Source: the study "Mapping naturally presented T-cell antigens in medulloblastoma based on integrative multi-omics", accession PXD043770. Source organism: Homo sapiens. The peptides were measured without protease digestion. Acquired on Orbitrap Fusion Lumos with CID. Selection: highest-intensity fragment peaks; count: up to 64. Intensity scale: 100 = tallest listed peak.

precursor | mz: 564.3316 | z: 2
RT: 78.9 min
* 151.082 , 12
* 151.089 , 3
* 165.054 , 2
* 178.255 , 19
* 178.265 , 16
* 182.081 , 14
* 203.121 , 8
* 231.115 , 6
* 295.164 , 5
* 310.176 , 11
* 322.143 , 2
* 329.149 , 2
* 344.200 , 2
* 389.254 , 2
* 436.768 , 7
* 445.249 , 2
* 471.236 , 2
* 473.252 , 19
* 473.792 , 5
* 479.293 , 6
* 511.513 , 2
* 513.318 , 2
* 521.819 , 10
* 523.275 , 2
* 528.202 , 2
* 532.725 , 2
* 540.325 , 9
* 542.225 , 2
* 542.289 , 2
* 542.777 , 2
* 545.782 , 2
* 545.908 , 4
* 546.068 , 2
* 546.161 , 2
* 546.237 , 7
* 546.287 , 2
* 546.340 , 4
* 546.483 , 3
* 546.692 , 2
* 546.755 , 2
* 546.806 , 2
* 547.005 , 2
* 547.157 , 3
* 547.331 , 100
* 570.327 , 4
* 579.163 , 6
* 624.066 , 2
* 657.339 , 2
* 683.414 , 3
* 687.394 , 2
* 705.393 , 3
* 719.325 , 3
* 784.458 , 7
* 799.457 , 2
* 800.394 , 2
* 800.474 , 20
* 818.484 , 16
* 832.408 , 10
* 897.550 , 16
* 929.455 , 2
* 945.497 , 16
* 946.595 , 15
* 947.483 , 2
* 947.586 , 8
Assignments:
- 182.081: y1 +Y
- 310.176: y2 +K
- 570.327: y4 +FI
- 683.414: y5 +I
- 784.458: y6 +T
- 897.550: y7 +L
- 231.115: b2 +MV
- 344.200: b3 +L
- 445.249: b4 +T
- 705.393: b6 +IF
- 818.484: b7 +I
- 473.792: b8^2 +K
- 540.325: b5-H2O
- 687.394: b6-H2O
- 800.474: b7-H2O
- 203.121: a2
- 389.254: internal FIK
Peptide candidates:
1. MVLTIFIKY	99%
PTMs: none | Formula: C56H90N10O12S | Theoretical neutral mass: 1126.6460 Da | Cleavages seen: 7 of 8 | Source protein: E3 ubiquitin-protein ligase synoviolin (SYVN1, Q86TM6) | Protein's organism: Homo sapiens